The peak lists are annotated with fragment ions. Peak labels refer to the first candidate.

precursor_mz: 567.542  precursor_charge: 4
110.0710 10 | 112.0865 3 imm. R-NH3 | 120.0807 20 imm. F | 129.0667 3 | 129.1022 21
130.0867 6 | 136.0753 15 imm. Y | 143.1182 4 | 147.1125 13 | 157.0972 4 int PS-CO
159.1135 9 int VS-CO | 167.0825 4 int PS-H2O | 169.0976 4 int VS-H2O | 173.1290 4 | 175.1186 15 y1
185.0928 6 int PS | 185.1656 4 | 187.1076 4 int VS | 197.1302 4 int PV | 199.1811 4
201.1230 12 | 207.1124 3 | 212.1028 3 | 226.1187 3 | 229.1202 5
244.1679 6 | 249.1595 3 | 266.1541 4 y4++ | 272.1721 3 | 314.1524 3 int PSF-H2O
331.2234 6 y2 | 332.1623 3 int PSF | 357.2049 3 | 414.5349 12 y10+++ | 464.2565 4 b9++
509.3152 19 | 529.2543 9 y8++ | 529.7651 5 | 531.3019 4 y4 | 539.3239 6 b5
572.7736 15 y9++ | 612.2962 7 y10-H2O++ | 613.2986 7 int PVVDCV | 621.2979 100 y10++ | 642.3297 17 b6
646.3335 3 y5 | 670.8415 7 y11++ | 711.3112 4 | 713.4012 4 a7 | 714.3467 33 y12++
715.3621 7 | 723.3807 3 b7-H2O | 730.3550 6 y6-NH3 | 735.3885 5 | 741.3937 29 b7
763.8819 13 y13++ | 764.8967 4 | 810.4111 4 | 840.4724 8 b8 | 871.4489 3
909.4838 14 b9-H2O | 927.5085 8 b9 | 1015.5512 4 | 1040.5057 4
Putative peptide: KPVVDCVVSVPSFYTDAERR [confident]
PTMs: none
Formula: C100H159N27O31S
Calculated monoisotopic mass: 2266.1416 Da
Intensity explained: 71%
Bonds covered: 12 of 19
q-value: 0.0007
From protein: Heat shock 70 kDa protein 4 (Hspa4, Q61316)
Protein positions: 135-154
Measured neutral mass: 2266.139 Da

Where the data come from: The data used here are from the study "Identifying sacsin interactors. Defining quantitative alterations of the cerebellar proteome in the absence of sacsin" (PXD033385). Species listed for the study: Homo sapiens and Mus musculus. Experimental condition: strain: C57BL/6; material: cerebellum; genotype: wild type; extract: whole tissue lysate (8 M urea); method: Orbitrap Exploris 480. Protease for the digest: trypsin. Acquired with HCD fragmentation.